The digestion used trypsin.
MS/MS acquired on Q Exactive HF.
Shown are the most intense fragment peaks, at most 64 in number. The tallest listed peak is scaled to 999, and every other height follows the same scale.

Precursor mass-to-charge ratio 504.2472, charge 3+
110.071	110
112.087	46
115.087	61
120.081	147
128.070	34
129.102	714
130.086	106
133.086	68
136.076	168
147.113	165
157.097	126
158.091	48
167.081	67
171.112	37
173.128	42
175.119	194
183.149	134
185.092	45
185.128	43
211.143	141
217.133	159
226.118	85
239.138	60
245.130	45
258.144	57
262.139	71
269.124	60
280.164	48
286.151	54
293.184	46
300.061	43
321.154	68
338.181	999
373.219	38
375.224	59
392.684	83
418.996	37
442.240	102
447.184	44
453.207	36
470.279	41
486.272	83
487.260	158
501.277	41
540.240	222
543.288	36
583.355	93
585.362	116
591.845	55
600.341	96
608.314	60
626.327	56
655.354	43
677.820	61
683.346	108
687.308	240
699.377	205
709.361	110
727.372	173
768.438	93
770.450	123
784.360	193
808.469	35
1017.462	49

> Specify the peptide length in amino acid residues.
Length: 13 residues.

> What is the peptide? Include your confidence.
GVERPSTPFSDYR, probability 99%

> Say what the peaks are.
immonium R-NH3 = 112.087 | immonium F = 120.081 | a2 = 129.102 | immonium Y = 136.076 | b2 = 157.097 | y1-NH3 = 158.091 | int PS-H2O = 167.081 | y1 = 175.119 | int PS = 185.092 | int PF-CO = 217.133 | int PF = 245.130 | a3 = 258.144 | int ER = 286.151 | y2-NH3 = 321.154 | y2 = 338.181 | y6^2+ = 392.684 | b4 = 442.240 | int PFSD = 447.184 | y3 = 453.207 | y4 = 540.240 | b6-H2O = 608.314 | b6 = 626.327 | y11^2+ = 677.820 | y5 = 687.308 | a7 = 699.377 | b7-H2O = 709.361 | b7 = 727.372 | y6 = 784.360